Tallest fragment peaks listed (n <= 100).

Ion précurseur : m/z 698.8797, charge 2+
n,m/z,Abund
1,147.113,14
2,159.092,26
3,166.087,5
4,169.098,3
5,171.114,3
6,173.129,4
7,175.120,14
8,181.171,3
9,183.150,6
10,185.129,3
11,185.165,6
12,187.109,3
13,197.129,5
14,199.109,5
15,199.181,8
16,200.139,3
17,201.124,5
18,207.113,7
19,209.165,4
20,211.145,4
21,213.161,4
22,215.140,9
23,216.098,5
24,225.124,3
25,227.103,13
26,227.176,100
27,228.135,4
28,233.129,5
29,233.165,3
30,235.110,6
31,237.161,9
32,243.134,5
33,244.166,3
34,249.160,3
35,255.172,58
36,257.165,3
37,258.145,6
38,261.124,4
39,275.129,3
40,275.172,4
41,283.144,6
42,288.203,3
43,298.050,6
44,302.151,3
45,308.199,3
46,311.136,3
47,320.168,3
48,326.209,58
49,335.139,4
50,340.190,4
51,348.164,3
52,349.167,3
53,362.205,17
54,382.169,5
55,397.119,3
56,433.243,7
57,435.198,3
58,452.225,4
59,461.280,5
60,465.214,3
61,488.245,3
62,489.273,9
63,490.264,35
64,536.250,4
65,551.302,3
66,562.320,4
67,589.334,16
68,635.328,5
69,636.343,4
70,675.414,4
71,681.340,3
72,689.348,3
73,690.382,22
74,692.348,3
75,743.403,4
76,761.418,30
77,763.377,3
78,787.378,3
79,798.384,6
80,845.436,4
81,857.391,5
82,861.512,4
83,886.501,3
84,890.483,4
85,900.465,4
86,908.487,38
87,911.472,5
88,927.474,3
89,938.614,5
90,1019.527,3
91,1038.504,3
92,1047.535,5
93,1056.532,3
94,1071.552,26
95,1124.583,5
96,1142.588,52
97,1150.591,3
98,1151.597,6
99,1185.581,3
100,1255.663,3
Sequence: (+42.01)-VIAYFATVGASQK
How sure: more likely than not, 80%
Neutral mass: 1395.745 Da
Ion assignments: 147.11 y1, 275.17 y2, 362.21 y3, 433.24 y4, 490.26 y5, 589.33 y6, 690.38 y7, 761.42 y8, 908.49 y9, 1071.55 y10, 1142.59 y11, 1255.66 y12, 255.17 b2, 326.21 b3, 489.27 b4, 636.34 b5, 258.15 y2-17, 743.40 y8-18, 890.48 y9-18, 1124.58 y11-18, 237.16 b2-18, 308.20 b3-18, 227.18 a2, 461.28 a4, 173.13 TV-28 internal, 185.13 IA internal, 201.12 TV internal, 207.11 AY-28 internal, 216.10 SQ internal, 228.14 VGA internal, 235.11 AY internal

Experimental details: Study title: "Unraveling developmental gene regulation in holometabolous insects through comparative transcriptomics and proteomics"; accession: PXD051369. This one is from Bombyx mori. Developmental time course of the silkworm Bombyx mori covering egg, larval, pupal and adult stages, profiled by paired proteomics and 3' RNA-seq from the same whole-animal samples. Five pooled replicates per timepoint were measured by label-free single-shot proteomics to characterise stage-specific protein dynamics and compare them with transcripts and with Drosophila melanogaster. Recorded for this sample: material: whole animal; time: pupa, day 3 post-pupation; stage: pupa. Protease used: trypsin. Recorded with HCD fragmentation (instrument: Orbitrap Exploris 480).